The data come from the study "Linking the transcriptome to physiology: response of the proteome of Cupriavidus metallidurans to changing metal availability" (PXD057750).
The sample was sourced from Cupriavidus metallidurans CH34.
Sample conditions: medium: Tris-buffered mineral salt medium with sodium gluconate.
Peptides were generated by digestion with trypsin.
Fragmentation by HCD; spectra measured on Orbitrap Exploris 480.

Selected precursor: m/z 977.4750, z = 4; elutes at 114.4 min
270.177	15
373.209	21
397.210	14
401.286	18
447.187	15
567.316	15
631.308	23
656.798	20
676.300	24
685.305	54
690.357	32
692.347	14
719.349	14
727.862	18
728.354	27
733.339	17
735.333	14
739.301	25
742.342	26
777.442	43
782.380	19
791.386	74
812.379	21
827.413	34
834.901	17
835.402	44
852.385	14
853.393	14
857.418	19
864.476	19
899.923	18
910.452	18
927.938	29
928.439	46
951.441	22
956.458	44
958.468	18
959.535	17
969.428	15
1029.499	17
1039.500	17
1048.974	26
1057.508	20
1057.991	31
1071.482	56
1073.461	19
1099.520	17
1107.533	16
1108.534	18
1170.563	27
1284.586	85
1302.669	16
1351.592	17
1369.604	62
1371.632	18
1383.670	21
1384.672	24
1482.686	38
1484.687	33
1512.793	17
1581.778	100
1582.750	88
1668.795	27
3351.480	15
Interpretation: ALIDW[Dioxidation]HAAEGTDGIVIVGTTGESPTVNVDEHC[Carbamidomethyl]ELIR - 0.80 or other - 0.20
Neutral mass: 3905.871 Da
Peak identities: y3 (401.286), y5 (690.357), y6 (827.413), y7 (956.458), y8 (1071.482), y9 (1170.563), y10 (1284.586), y11 (1383.670), y11(2+) (692.347), y12 (1484.687), y14 (1668.795), y14(2+) (834.901), y16(2+) (927.938), y19(2+) (1057.508), b5 (631.308), b8 (910.452), b9 (1039.500), b12(2+) (656.798), b13 (1369.604), b13(2+) (685.305), b14 (1482.686), b15 (1581.778), b15(2+) (791.386), y19-NH3(2+) (1048.974), b13-H2O (1351.592), b13-H2O(2+) (676.300), b15-H2O(2+) (782.380), internal IDW[Dioxidation] (447.187), y16(2+)+i (928.439), y11+i (1384.672)